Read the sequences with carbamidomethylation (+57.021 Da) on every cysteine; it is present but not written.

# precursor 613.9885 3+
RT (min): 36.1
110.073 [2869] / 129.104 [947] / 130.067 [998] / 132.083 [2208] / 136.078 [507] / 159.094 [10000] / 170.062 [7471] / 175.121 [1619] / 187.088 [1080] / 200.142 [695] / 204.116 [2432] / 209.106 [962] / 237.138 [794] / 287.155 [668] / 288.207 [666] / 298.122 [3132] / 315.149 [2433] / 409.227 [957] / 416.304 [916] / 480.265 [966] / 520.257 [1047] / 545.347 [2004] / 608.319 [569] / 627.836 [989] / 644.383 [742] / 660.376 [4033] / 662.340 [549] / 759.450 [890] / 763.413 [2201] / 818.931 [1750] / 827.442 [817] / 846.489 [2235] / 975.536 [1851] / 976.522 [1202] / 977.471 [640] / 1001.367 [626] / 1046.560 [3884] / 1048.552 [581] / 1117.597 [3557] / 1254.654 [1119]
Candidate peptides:
1. WQATVHAAESVDEKLR (almost certain, 99%)
PTMs: none
Elemental formula: C80H126N24O26
Theoretical neutral mass: 1838.9275 Da
Share of listed intensity explained: 65%
Bond coverage: 11 of 15
Taxon: Homo sapiens
Fragment annotation: {"110.073": "immonium H", "159.094": "immonium W", "175.121": "y_1", "200.142": "y_3-NH3^2", "209.106": "int HA", "237.138": "int VH", "287.155": "a_2", "288.207": "y_2", "298.122": "b_2-NH3", "315.149": "b_2", "409.227": "int ATVH", "416.304": "y_3", "545.347": "y_4", "608.319": "prec-NH3^3", "627.836": "y_11^2", "660.376": "y_5", "759.450": "y_6", "763.413": "y_14^2", "818.931": "y_15-NH3^2", "827.442": "y_15^2", "1046.560": "y_9", "1117.597": "y_10", "1254.654": "y_11"}

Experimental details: The sample derives from Homo sapiens. Enzyme used for proteolysis: trypsin. How were the ions fragmented? By HCD.